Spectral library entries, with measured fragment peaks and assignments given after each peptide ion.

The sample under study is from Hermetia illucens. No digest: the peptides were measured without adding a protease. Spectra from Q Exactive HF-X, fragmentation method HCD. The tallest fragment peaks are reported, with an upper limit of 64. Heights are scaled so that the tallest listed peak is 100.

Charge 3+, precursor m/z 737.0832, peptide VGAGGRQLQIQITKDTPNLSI
```
155.081	13.7
157.097	33.7 b(2)
159.076	14.9
159.092	53.3
169.097	20.2
169.133	35.4
171.113	13.8
173.129	70.5
183.113	14.1
187.108	22.9
197.129	32.2
201.124	43.8 y(2)-H2O
212.103	46.9 internal-PN
216.135	20.9
219.134	100.0 y(2)
228.135	20.2 b(3)
240.135	14.9
242.149	28.8 internal-QL
254.150	18.3
272.174	16.9
310.213	30.1
325.188	19.4 internal-PNL
365.217	35.3
370.212	14.6 b(8) 2+
373.281	15.5
384.709	18.0
423.297	18.3
434.246	47.7 b(9) 2+
450.308	15.9
478.304	72.4
490.786	18.8 b(10) 2+
543.313	18.4 y(5)
554.820	22.4 b(11) 2+
569.401	84.4
591.388	49.5
626.328	14.7 b(7)
645.328	14.4
657.319	14.2
669.351	14.3
711.406	16.8
717.373	16.8
739.430	34.6 b(8)
753.369	16.2
768.415	27.1
770.408	23.0
783.448	24.9 b(15) 2+
833.962	18.2 b(16) 2+
834.466	25.8 b(16) 2+ iso1
839.466	14.0
867.486	89.8 b(9)
869.477	14.6 y(8)-H2O
881.478	18.4
883.480	14.2
930.502	15.3 b(18)-H2O 2+
939.517	66.3 b(18) 2+
941.005	17.1
952.572	26.3 a(10)
953.542	15.5
980.569	60.9 b(10)
988.527	19.8 y(9)
1108.630	38.4 b(11)
1193.699	16.9
1221.714	34.7 b(12)
1322.739	20.4 b(13)
```
Posterior probability: 99%

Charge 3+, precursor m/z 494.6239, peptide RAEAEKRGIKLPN
```
110.072	8.7
112.088	2.4 immonium R-NH3
115.088	2.3
116.072	7.1
129.102	20.0
130.066	3.6
133.061	7.7 y(1)
136.076	3.6
146.060	2.6
156.077	2.8
158.809	2.3
188.071	36.8
195.114	4.7
205.097	20.1
209.094	2.7
213.087	23.1 y(2)-NH3
213.124	2.9
215.779	51.5
218.115	4.3
226.072	3.3
230.114	100.0 y(2)
236.067	3.1
244.081	5.3
253.095	6.9
272.173	7.1
290.087	10.3
304.909	5.5
310.179	2.7
339.743	4.8
343.196	2.9 y(3)
357.191	3.6 b(3)
380.564	2.7
412.252	9.6
412.585	12.7
412.910	13.9
418.256	3.6
418.591	5.8
441.277	13.3
450.608	7.0
463.303	10.2 y(8) 2+
477.172	4.1
479.615	4.1
483.272	3.0
488.951	19.3 p-NH3 3+
489.579	4.9
492.288	3.3
505.798	3.8
506.290	3.9 b(9) 2+
514.800	10.2
529.272	6.7 a(5)
557.266	17.7 b(5)
561.824	7.8 b(10)-NH3 2+
562.338	10.1
567.335	2.8
569.849	3.2
570.337	46.5 b(10) 2+
604.369	6.8
609.364	6.5
612.881	58.0
617.873	31.5 b(11)-H2O 2+
626.878	45.2 b(11) 2+
684.916	2.6
685.372	3.7 b(6)
696.484	3.3
```
Posterior probability: 99%

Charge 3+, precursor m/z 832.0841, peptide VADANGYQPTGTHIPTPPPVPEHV
```
171.113	28.5 b(2)
187.072	10.8 internal-AD
199.108	6.3 internal-PT
204.087	8.1
214.119	6.2
215.704	13.2
215.730	31.5
223.108	8.7
255.145	43.4 y(2)
258.108	5.9 internal-ADA
286.140	44.6 b(3)
299.060	6.9
301.114	5.8 internal-DAN
329.182	10.3 a(4)
355.070	10.6
357.178	11.2 b(4)
358.136	7.2 internal-DANG
364.162	13.2 internal-PEH
387.710	10.9 y(7) 2+
391.235	15.3 internal-PPPV
394.171	8.6
436.238	29.4 y(8) 2+
454.194	10.0 b(5)-NH3
463.230	6.4 y(4)-H2O
466.240	5.5
481.241	82.6 y(4)
494.237	18.3 internal-PTGTH
511.210	14.8 b(6)-NH3
579.324	10.8
580.319	5.6
583.320	6.9
605.278	8.1
607.322	36.5 internal-PTGTHI
617.330	8.1 internal-PPPVPE
677.364	14.9 y(6)
718.355	8.2
774.416	33.0 y(7)
799.424	8.9
802.354	6.7
805.412	7.7
819.365	7.1 b(8)
829.431	5.9 y(16)-H2O 2+
838.446	19.7 y(16) 2+
842.377	5.5
871.467	100.0 y(8)
889.543	6.8
893.960	13.4 y(17)-NH3 2+
898.433	8.3
955.461	9.7
956.437	10.5
982.497	6.9
1012.517	9.7 y(19) 2+
1025.507	5.6
1051.560	15.3 y(10)-H2O
1052.537	7.7
1069.565	71.6 y(10)
1140.534	6.4
1163.058	5.8
1182.647	8.9 y(11)
1195.646	10.5
1306.678	5.7
1312.599	6.6 b(13)
1458.791	5.7
1675.856	9.5
```
Posterior probability: 99%

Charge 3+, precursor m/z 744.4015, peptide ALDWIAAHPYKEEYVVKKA
```
157.134	98.6 a(2)
159.092	61.5 immonium W
173.129	78.5
185.129	42.4 b(2)
186.123	14.7
201.123	36.0 y(2)-NH3
207.113	6.9
209.103	11.0
216.314	43.9
218.150	37.5 y(2)
228.170	20.8
229.119	7.7
257.198	16.7
263.139	71.1
272.175	11.8
274.119	23.9
280.140	15.8 internal-AAH
283.176	57.3
300.155	37.6 b(3)
302.114	29.3
309.181	100.0
346.244	26.6 y(3)
393.223	8.0 internal-IAAH
415.195	17.2 internal-LDW
445.314	9.7 y(4)
458.239	18.8 a(4)
486.235	21.4 b(4)
545.304	16.1
550.255	7.5 internal-YKEE
557.271	7.7
578.247	8.2
628.307	7.0
677.371	7.0 y(11) 2+
677.876	7.8 y(11) 2+ iso1
694.333	13.0
701.372	7.2
746.395	8.3
760.390	16.9
767.394	6.8
772.405	8.1
781.425	8.8 y(13) 2+
810.388	9.8
816.941	26.0 y(14) 2+
829.452	8.8
873.484	24.4 y(15) 2+
906.970	8.3
909.438	14.9
966.529	15.8 y(16) 2+
967.510	7.1
979.508	8.5
999.510	7.8
1008.505	15.8
1024.038	30.4 y(17) 2+
1039.528	6.7
1043.542	9.9
1136.576	7.7
1188.559	10.5
1264.695	12.0
1287.636	9.3
1301.654	6.6
1337.628	9.1
1353.748	33.5 y(11)
1355.711	8.4
1602.744	9.3
```
Posterior probability: 99%

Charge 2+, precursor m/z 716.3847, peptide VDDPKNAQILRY
```
99.092	4.9
101.072	6.7 immonium Q
102.055	4.3
110.072	20.8
116.071	12.3
120.081	5.3
126.055	9.4
129.102	71.3
136.076	55.0 immonium Y
138.055	15.1
165.054	4.4
168.065	4.3
182.082	7.4 y(1)
185.092	4.8
186.087	8.7 internal-NA
187.108	6.8 a(2)
203.104	5.8
204.087	7.8
213.123	8.1
215.104	8.5 b(2)
223.107	10.9
226.155	32.6 internal-PK
263.140	6.9
304.911	7.2
315.131	5.9
327.166	4.3
330.130	7.3 b(3)
338.183	8.0 y(2)
340.200	4.3 internal-PKN
345.145	4.5
362.211	4.5
451.268	8.6 y(3)
461.285	6.6
470.293	12.1
503.295	9.8 y(8) 2+
543.306	7.2 y(9)-NH3 2+
551.822	100.0 y(9) 2+
564.350	8.8 y(4)
593.842	5.5
609.337	7.2 y(10) 2+
634.855	6.3
641.375	5.3
666.850	4.5 y(11) 2+
692.412	12.0 y(5)
696.361	4.5
698.418	4.5
704.682	4.6
705.025	7.8
705.355	5.9
707.404	4.7
707.885	4.7
708.366	4.8
710.697	9.9
711.031	10.0
762.055	4.7
763.445	22.9 y(6)
767.404	4.8
833.087	5.9
833.423	5.4
877.489	59.0 y(7)
1005.585	5.4 y(8)
1006.580	5.5 y(8) iso1
1102.629	13.7 y(9)
1103.646	6.0
```
Posterior probability: 99%